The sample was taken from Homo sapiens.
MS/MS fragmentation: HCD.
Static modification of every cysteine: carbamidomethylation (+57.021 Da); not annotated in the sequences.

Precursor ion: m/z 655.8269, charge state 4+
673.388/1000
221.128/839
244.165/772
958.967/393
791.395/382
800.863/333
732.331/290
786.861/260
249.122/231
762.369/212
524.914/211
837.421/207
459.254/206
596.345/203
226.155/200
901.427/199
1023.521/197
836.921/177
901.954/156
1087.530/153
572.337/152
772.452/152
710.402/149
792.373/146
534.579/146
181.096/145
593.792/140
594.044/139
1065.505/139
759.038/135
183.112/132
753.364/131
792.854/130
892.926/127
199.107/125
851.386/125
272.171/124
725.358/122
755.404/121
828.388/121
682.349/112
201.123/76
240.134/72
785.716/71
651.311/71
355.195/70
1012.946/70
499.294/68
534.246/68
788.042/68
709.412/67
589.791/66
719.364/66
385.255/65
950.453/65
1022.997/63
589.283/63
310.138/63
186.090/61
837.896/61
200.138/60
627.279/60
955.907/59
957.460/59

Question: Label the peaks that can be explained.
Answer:
mz,ion
181.096,internal-TP-H2O
183.112,internal-VT-H2O
199.107,internal-TP
201.123,internal-VT
221.128,a2
226.155,y2-H2O
244.165,y2
249.122,b2
355.195,y3-NH3
459.254,y4
572.337,y5
593.792,y20⁴⁺
594.044,y20⁴⁺ isotope
651.311,prec-H2O⁴⁺
673.388,y6
682.349,y17³⁺
725.358,y18³⁺
755.404,y13²⁺
759.038,y19³⁺
772.452,y7
791.395,y20³⁺
836.921,y14²⁺
837.421,y14²⁺ isotope
892.926,y15-NH3²⁺
950.453,y16-NH3²⁺
958.967,y16²⁺
1022.997,y17²⁺
1087.530,y18²⁺

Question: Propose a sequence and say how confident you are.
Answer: FTPTEKDEYACRVNHVTLSQPK 99%